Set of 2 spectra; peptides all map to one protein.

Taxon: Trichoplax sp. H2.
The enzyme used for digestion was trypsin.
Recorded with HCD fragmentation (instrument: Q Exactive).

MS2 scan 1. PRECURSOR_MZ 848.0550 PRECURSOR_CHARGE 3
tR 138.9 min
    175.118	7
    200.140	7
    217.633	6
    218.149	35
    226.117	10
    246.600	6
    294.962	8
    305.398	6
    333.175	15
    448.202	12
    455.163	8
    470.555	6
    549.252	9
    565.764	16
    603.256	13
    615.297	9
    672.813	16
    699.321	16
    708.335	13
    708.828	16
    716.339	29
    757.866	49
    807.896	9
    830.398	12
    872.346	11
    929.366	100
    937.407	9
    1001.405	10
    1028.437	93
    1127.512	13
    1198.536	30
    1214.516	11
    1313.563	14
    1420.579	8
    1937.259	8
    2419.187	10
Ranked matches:
1. KC(+57.02)NEAINKGDVDAVVGC(+57.02)YTDDAK 0.99
Annotation:
200.140 y2-H2O
218.149 y2
333.175 y3
448.202 y4
549.252 y5
565.764 b10++
603.256 b5
615.297 b11++
672.813 b12++
699.321 b6-NH3
708.335 b13++
716.339 b6
757.866 b14++
872.346 y7
929.366 y8
1028.437 y9
1127.512 y10
1198.536 y11
1313.563 y12

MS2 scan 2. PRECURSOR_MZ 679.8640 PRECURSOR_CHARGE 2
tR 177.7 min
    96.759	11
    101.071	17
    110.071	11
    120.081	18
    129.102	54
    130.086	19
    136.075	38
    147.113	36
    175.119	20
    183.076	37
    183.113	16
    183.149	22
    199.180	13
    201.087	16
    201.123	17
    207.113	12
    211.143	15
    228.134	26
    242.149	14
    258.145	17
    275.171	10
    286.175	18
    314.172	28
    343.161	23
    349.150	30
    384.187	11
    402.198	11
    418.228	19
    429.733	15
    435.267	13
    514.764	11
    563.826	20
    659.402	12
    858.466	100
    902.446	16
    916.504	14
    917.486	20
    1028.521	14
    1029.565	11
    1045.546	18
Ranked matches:
1. (+42.01)-SALQEEIKAAEK 0.99
Annotation:
101.071 imm(Q)
129.102 y1-H2O
130.086 y1-NH3
147.113 y1
183.076 b2-H2O
201.087 b2
258.145 y2-H2O
286.175 a3
314.172 b3
418.228 y4
514.764 y9-NH3++
659.402 y6
917.486 y8
1028.521 y9-NH3
1045.546 y9

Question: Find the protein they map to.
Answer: DUF4440 domain-containing protein (TRIADDRAFT_63889, B3RW04, Trichoplax adhaerens).

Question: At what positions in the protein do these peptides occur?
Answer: SALQEEIKAAEK (2-13), KCNEAINKGDVDAVVGCYTDDAK (14-36).

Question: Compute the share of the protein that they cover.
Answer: 35/127 residues (28%).